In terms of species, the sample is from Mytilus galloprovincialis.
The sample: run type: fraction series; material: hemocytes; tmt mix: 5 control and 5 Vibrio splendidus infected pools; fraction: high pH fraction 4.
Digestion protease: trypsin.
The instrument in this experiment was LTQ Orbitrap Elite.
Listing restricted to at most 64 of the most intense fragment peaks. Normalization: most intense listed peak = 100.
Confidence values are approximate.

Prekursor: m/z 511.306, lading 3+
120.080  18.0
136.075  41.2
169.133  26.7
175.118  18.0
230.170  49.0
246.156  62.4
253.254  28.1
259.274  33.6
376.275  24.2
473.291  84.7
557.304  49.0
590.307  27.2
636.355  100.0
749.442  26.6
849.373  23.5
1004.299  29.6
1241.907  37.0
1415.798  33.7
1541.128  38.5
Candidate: K(+229.16)DYIILPVDAR
Estimated probability: 95%
Mods: a TMT 6/10/11-plex tag on K1 | Chemical formula: C68[13C]4H119N16[15N]O19 | Explained intensity: 57% | Species: Mytilus galloprovincialis | Residues the ladder does not order: K1-D2, P7-D9
Marked peaks: 136.08 = immonium Y, 175.12 = y1, 230.17 = whole tag, 246.16 = y2, 473.29 = b2, 557.30 = y5, 636.36 = b3, 749.44 = b4